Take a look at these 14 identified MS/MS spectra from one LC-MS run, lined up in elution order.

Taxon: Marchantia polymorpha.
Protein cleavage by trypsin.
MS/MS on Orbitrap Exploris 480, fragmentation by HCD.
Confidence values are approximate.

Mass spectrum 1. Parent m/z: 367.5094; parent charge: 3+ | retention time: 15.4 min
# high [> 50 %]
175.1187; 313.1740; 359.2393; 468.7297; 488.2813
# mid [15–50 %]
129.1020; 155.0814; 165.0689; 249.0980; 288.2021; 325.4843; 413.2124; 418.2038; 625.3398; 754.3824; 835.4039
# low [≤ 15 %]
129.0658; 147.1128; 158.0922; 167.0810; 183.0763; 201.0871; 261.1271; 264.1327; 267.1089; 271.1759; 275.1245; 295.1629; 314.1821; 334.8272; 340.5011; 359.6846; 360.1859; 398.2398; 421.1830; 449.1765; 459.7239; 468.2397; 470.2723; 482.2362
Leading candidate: M[+15.9949]QAEHEALR, almost certain
Precursor error: -1.5 ppm
Cleavages seen: 7 of 8
Fragment matches:
175.12: y1
288.20: y2
359.24: y3
488.28: y4
625.34: y5
313.17: y5²⁺
754.38: y6
413.21: y7²⁺
158.09: y1-NH3
271.18: y2-NH3
470.27: y4-H2O
468.24: y8-H2O²⁺
468.73: y8-NH3²⁺
183.08: int AE-H2O
201.09: int AE
249.10: int EH-H2O
267.11: int EH

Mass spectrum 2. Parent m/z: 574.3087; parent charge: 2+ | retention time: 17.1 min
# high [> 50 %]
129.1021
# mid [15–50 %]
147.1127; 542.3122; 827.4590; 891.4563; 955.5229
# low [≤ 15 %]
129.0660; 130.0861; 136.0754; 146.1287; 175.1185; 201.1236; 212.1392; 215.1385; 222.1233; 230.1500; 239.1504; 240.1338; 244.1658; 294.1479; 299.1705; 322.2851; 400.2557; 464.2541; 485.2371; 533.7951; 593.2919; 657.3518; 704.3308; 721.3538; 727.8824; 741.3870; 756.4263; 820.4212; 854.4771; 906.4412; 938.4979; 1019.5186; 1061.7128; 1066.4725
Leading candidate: KQAVQEGIM[+15.9949]K, almost certain
Precursor error: -3.3 ppm
Cleavages seen: 9 of 9
Protein's organism: Marchantia polymorpha
Fragment matches:
147.11: y1
294.15: y2
464.25: y4
593.29: y5
721.35: y6
820.42: y7
891.46: y8
1019.52: y9
741.39: b7
854.48: b8
129.10: y1-H2O
130.09: y1-NH3
230.15: y2-CH4SO
400.26: y4-CH4SO
657.35: y6-CH4SO
704.33: y6-NH3
756.43: y7-CH4SO
827.46: y8-CH4SO
955.52: y9-CH4SO
239.15: b2-H2O
240.13: b2-NH3
542.31: precursor-CH4SO²⁺
299.17: int QAV

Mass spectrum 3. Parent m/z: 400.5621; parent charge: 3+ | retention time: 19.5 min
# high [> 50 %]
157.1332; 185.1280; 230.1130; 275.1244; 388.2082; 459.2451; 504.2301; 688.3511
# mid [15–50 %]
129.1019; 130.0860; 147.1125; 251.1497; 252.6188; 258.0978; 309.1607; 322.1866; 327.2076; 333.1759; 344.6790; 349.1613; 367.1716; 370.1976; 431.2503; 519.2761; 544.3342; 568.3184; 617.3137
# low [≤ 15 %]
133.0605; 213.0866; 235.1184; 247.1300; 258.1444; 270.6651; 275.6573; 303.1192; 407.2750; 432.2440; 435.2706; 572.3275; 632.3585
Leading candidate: RKPGELSVGEK, highly likely
Precursor error: -2.1 ppm
Cleavages seen: 5 of 10
Protein's organism: Marchantia polymorpha
Fragment matches:
147.11: y1
333.18: y3
432.24: y4
519.28: y5
632.36: y6
568.32: b5
129.10: y1-H2O
130.09: y1-NH3
258.14: y2-H2O
275.66: b5-H2O²⁺

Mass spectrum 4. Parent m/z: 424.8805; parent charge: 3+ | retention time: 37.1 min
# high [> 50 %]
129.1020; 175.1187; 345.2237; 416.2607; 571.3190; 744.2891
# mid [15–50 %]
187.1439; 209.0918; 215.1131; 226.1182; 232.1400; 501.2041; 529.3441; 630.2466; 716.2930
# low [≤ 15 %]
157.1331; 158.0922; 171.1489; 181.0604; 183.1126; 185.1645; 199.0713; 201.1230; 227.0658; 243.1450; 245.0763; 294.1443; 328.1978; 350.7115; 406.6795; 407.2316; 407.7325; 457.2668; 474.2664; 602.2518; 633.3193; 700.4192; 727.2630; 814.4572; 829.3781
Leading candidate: NRDDENLALGR, almost certain
Precursor error: -1.7 ppm
Cleavages seen: 7 of 10
Fragment matches:
175.12: y1
232.14: y2
345.22: y3
416.26: y4
529.34: y5
501.20: b4
630.25: b5
744.29: b6
158.09: y1-NH3
215.11: y2-NH3
328.20: y3-NH3
727.26: b6-NH3
602.25: a5
716.29: a6
227.07: int DE-H2O
245.08: int DE

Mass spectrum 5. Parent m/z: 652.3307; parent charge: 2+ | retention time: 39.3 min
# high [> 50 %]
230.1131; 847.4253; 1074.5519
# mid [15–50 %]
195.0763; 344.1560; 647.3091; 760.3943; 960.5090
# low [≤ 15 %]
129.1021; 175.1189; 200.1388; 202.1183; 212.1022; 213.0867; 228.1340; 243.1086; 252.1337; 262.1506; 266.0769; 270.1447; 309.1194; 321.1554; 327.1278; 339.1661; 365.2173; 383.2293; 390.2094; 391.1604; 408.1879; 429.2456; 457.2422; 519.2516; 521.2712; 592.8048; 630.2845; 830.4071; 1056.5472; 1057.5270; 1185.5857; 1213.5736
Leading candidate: TQNLSLQEQSR, almost certain
Precursor error: -4.6 ppm
Cleavages seen: 9 of 10
Protein's organism: Marchantia polymorpha
Fragment matches:
175.12: y1
262.15: y2
390.21: y3
519.25: y4
647.31: y5
760.39: y6
847.43: y7
960.51: y8
1074.55: y9
230.11: b2
344.16: b3
457.24: b4
630.28: y5-NH3
830.41: y7-NH3
1056.55: y9-H2O
1057.53: y9-NH3
1185.59: y10-NH3
592.80: y10-H2O²⁺
212.10: b2-H2O
213.09: b2-NH3
327.13: b3-NH3
202.12: a2
429.25: a4
200.14: int NL-CO
228.13: int NL
243.11: int QN

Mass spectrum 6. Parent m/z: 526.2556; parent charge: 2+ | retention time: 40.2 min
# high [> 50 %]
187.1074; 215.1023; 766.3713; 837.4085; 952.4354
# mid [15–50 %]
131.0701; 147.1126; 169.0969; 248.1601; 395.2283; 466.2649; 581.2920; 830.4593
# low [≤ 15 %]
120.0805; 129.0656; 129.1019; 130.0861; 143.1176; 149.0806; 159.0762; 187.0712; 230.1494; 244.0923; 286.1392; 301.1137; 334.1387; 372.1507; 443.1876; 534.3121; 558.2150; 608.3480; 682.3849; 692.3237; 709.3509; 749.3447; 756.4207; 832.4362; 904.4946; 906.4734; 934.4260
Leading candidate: VDAGQDAFTK, almost certain
Precursor error: -1.5 ppm
Cleavages seen: 9 of 9
Protein's organism: Marchantia polymorpha
Fragment matches:
147.11: y1
248.16: y2
395.23: y3
466.26: y4
581.29: y5
709.35: y6
766.37: y7
837.41: y8
952.44: y9
215.10: b2
286.14: b3
129.10: y1-H2O
130.09: y1-NH3
230.15: y2-H2O
692.32: y6-NH3
749.34: y7-NH3
934.43: y9-H2O
187.11: a2
129.07: int AG
159.08: int DA-CO
187.07: int DA
244.09: int QD
301.11: int GQD
334.14: int DAF
372.15: int DAGQ
120.08: imm F

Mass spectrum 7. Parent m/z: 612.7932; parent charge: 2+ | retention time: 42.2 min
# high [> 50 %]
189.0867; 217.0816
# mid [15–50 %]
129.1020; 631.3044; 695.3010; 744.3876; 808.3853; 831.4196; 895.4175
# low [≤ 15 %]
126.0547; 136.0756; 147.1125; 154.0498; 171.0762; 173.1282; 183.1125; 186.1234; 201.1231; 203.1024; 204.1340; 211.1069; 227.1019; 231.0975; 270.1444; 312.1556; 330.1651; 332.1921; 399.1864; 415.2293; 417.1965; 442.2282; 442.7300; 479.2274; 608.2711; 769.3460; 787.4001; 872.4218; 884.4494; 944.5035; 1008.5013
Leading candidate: SELSLSEM[+15.9949]QGK, almost certain
Precursor error: +1.2 ppm
Cleavages seen: 9 of 10
Fragment matches:
147.11: y1
204.13: y2
332.19: y3
479.23: y4
608.27: y5
695.30: y6
808.39: y7
895.42: y8
1008.50: y9
217.08: b2
330.17: b3
417.20: b4
129.10: y1-H2O
186.12: y2-H2O
415.23: y4-CH4SO
631.30: y6-CH4SO
744.39: y7-CH4SO
831.42: y8-CH4SO
944.50: y9-CH4SO
312.16: b3-H2O
399.19: b4-H2O
189.09: a2
173.13: int LS-CO
183.11: int LS-H2O
201.12: int LS

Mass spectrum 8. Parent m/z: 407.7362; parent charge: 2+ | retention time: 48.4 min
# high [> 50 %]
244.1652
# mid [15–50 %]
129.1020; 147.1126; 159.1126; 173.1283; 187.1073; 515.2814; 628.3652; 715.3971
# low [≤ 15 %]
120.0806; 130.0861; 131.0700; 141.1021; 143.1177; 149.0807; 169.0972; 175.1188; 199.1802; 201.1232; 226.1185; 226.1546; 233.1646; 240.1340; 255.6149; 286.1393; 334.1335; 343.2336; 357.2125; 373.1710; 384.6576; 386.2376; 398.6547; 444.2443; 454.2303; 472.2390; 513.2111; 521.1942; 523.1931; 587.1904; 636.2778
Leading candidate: VSIGDVPK, almost certain
Precursor error: -2.2 ppm
Cleavages seen: 7 of 7
Protein's organism: Marchantia polymorpha
Fragment matches:
147.11: y1
244.17: y2
343.23: y3
515.28: y5
628.37: y6
715.40: y7
187.11: b2
357.21: b4
472.24: b5
129.10: y1-H2O
130.09: y1-NH3
226.15: y2-H2O
169.10: b2-H2O
454.23: b5-H2O
159.11: a2
444.24: a5
173.13: int SI-CO
201.12: int SI
286.14: int IGD
373.17: int SIGD

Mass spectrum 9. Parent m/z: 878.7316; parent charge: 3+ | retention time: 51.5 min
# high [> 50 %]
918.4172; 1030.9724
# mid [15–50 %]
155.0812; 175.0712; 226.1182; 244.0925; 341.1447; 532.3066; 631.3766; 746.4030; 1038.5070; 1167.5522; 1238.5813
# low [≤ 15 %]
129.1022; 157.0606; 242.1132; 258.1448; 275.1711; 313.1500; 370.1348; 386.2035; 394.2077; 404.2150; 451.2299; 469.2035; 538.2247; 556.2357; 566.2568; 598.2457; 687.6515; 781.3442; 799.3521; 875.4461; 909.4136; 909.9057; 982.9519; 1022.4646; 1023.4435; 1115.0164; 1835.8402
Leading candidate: SSSSGPAPGAPGADQEAEYEDVKEQK, almost certain
Precursor error: +0.0 ppm
Cleavages seen: 13 of 25
Protein's organism: Marchantia polymorpha
Fragment matches:
275.17: y2
404.22: y3
532.31: y4
631.38: y5
746.40: y6
875.45: y7
1038.51: y8
1167.55: y9
1238.58: y10
1835.84: y16
918.42: y16²⁺
1030.97: y19²⁺
1115.02: y21²⁺
175.07: b2
799.35: b10
129.10: y1-H2O
258.14: y2-NH3
386.20: y3-H2O
909.41: y16-H2O²⁺
909.91: y16-NH3²⁺
1022.46: y19-NH3²⁺
157.06: b2-H2O
244.09: b3-H2O
556.24: b7-H2O
781.34: b10-H2O
155.08: int GP
226.12: int GPA
242.11: int SGP
313.15: int SGPA
341.14: int PGAD
394.21: int PAPGA
451.23: int PGAPGA
469.20: int PGADQ
598.25: int PGADQE

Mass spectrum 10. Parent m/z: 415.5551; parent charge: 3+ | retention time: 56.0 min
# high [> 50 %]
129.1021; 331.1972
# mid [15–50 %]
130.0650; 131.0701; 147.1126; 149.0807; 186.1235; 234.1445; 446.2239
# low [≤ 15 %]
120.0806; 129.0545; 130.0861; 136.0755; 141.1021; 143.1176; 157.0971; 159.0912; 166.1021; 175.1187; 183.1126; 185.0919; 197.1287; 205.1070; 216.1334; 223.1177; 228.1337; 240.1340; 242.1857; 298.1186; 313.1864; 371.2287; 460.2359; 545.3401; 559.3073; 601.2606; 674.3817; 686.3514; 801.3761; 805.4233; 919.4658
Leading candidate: LKEWEIDPSK, almost certain
Precursor error: -1.1 ppm
Cleavages seen: 7 of 9
Protein's organism: Marchantia polymorpha
Fragment matches:
147.11: y1
234.14: y2
331.20: y3
166.10: y3²⁺
446.22: y4
559.31: y5
242.19: b2
371.23: b3
686.35: b5
129.10: y1-H2O
130.09: y1-NH3
216.13: y2-H2O
313.19: y3-H2O
157.10: y3-H2O²⁺
185.09: int PS
159.09: imm W

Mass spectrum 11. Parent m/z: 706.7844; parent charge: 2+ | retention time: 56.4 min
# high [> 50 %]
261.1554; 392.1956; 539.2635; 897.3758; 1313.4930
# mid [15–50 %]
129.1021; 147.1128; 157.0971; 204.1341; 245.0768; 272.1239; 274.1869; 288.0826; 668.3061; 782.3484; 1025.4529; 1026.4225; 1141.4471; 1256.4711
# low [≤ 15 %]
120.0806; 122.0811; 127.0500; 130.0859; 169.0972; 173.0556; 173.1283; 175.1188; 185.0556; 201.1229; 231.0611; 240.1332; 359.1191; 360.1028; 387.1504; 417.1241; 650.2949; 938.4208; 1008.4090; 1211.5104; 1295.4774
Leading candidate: VGDDEDNEFMGGK, almost certain
Precursor error: -1.4 ppm
Cleavages seen: 12 of 12
Protein's organism: Marchantia polymorpha
Fragment matches:
147.11: y1
204.13: y2
261.16: y3
392.20: y4
539.26: y5
668.31: y6
782.35: y7
897.38: y8
1026.42: y9
1141.45: y10
1256.47: y11
1313.49: y12
157.10: b2
272.12: b3
387.15: b4
130.09: y1-NH3
650.29: y6-H2O
1008.41: y9-H2O
1295.48: y12-H2O
129.10: a2
173.06: int GD
231.06: int DD
245.08: int DE
288.08: int GDD
359.12: int EDN
360.10: int DDE
417.12: int GDDE
120.08: imm F

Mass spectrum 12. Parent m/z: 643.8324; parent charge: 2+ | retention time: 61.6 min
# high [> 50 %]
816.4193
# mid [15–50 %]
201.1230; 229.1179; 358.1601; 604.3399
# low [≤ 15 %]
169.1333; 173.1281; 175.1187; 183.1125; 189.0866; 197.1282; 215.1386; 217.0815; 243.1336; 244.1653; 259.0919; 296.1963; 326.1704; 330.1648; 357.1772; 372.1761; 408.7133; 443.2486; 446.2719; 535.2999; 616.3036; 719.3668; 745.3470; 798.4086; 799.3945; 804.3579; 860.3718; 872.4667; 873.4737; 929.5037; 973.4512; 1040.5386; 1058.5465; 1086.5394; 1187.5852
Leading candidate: VEEIPDGTALSR, almost certain
Precursor error: -0.9 ppm
Cleavages seen: 8 of 11
Fragment matches:
175.12: y1
446.27: y4
604.34: y6
719.37: y7
816.42: y8
408.71: y8²⁺
929.50: y9
1058.55: y10
1187.59: y11
229.12: b2
358.16: b3
798.41: y8-H2O
799.39: y8-NH3
1040.54: y10-H2O
201.12: a2
330.16: a3
215.14: int EI-CO
243.13: int EI
259.09: int EE
326.17: int IPD
372.18: int EEI

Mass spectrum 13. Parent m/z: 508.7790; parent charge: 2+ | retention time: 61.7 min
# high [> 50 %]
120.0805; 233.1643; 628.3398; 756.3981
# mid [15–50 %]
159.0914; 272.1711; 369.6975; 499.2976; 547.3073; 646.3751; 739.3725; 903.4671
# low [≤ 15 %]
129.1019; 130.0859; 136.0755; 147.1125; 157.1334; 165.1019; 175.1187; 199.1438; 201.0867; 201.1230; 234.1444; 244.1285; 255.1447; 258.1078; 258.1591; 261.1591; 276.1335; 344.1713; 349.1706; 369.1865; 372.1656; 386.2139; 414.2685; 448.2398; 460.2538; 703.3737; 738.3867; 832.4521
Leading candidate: LFQELNPR, almost certain
Precursor error: -1.6 ppm
Cleavages seen: 7 of 7
Protein's organism: Marchantia polymorpha
Fragment matches:
175.12: y1
272.17: y2
386.21: y3
499.30: y4
628.34: y5
756.40: y6
903.47: y7
261.16: b2
255.14: y2-NH3
369.19: y3-NH3
738.39: y6-H2O
739.37: y6-NH3
369.70: y6-H2O²⁺
233.16: a2
258.11: int QE
276.13: int FQ
120.08: imm F

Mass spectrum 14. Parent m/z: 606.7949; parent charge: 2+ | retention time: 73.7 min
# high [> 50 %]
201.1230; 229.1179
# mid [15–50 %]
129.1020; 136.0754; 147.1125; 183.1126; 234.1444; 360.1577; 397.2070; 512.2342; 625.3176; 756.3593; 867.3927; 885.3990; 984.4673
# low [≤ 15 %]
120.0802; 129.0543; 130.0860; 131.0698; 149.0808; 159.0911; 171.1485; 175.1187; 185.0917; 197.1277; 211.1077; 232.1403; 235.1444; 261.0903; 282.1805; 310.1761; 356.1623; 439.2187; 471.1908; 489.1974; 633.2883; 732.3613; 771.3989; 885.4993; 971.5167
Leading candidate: EVVEMLDYSK, almost certain
Precursor error: +0.7 ppm
Cleavages seen: 8 of 9
Protein's organism: Marchantia polymorpha
Fragment matches:
147.11: y1
234.14: y2
397.21: y3
512.23: y4
625.32: y5
756.36: y6
885.40: y7
984.47: y8
229.12: b2
129.10: y1-H2O
130.09: y1-NH3
867.39: y7-H2O
211.11: b2-H2O
310.18: b3-H2O
439.22: b4-H2O
201.12: a2
261.09: int EM
360.16: int VEM
489.20: int EMLD
136.08: imm Y